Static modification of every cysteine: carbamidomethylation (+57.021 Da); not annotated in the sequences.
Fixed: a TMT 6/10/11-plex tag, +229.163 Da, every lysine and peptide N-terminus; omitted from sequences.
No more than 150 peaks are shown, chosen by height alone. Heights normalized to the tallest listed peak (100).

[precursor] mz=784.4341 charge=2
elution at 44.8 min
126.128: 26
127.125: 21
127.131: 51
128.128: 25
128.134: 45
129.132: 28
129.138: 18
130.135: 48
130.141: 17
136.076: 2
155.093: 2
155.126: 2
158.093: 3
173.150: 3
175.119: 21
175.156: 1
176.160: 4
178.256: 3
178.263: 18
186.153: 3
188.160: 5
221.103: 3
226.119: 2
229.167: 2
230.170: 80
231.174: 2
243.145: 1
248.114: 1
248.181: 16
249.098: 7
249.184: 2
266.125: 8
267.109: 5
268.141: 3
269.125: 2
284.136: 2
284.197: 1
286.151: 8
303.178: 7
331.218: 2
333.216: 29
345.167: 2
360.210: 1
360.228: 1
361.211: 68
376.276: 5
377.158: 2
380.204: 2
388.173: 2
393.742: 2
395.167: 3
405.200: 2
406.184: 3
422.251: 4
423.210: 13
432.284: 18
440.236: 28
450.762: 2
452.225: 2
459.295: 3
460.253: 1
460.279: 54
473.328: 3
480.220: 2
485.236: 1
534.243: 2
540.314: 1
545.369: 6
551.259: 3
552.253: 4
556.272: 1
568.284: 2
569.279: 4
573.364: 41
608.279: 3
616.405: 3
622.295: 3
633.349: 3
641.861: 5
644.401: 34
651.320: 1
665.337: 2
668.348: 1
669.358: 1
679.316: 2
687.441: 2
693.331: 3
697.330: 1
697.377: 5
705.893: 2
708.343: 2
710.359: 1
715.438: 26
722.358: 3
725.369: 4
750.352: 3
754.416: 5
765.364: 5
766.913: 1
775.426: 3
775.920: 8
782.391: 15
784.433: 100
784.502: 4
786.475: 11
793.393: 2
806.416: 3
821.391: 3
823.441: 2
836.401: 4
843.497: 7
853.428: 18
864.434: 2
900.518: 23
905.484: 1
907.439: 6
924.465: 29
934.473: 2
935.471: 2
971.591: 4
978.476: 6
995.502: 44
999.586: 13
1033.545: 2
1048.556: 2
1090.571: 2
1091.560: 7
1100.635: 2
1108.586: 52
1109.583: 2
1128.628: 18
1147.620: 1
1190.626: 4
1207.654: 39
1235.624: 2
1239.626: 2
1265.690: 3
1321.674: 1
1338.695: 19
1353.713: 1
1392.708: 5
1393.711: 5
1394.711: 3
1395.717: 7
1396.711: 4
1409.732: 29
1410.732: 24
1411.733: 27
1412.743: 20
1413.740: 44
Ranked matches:
1. MVLAAAGGVEHQR: confident, 99%
Chemical formula: C64[13C]4H115N20[15N]O19S | Theoretical neutral mass: 1566.8503 Da | Mass error: +2.1 ppm | Intensity explained: 76% | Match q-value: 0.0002 | Measured neutral mass: 1566.854 Da | Residues whose order the peaks leave open: none
Labelled peaks:
| m/z | ion |
|---|---|
| 126.128 | reporter |
| 127.125 | reporter |
| 127.131 | reporter |
| 128.128 | reporter |
| 128.134 | reporter |
| 129.132 | reporter |
| 129.138 | reporter |
| 130.135 | reporter |
| 130.141 | reporter |
| 158.093 | y1-NH3 |
| 175.119 | y1 |
| 230.170 | intact tag |
| 231.174 | intact tag M+1 |
| 249.098 | internal EH-H2O |
| 266.125 | internal HQ |
| 267.109 | internal EH |
| 284.197 | internal VLA |
| 286.151 | y2-NH3 |
| 303.178 | y2 |
| 333.216 | a1 |
| 361.211 | b1 |
| 377.158 | internal EHQ-H2O |
| 395.167 | internal EHQ |
| 423.210 | y3-NH3 |
| 432.284 | a2 |
| 440.236 | y3 |
| 460.279 | b2 |
| 545.369 | a3 |
| 552.253 | y4-NH3 |
| 569.279 | y4 |
| 573.364 | b3 |
| 616.405 | a4 |
| 633.349 | b11++ |
| 644.401 | b4 |
| 651.320 | y5-NH3 |
| 668.348 | y5 |
| 687.441 | a5 |
| 697.377 | b12++ |
| 708.343 | y6-NH3 |
| 715.438 | b5 |
| 725.369 | y6 |
| 765.364 | y7-NH3 |
| 775.426 | p-H2O++ |
| 775.920 | p-NH3++ |
| 782.391 | y7 |
| 784.433 | p++ |
| 786.475 | b6 |
| 836.401 | y8-NH3 |
| 843.497 | b7 |
| 853.428 | y8 |
| 900.518 | b8 |
| 907.439 | y9-NH3 |
| 924.465 | y9 |
| 971.591 | a9 |
| 978.476 | y10-NH3 |
| 995.502 | y10 |
| 999.586 | b9 |
| 1090.571 | y11-H2O |
| 1091.560 | y11-NH3 |
| 1100.635 | a10 |
| 1108.586 | y11 |
| 1109.583 | y11 M+1 |
| 1128.628 | b10 |
| 1190.626 | y12-NH3 |
| 1207.654 | y12 |
| 1265.690 | b11 |

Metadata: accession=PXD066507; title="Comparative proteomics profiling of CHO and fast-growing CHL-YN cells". Organism(s): Cricetulus griseus. Conditions of this sample: tmt channels: CHO-K1-IgG cells, CHL-YN-IgG cells, lung tissue (triplicates); fraction: 12. Protease used: trypsin. Mass spectrometer Orbitrap Fusion Lumos, fragmentation HCD.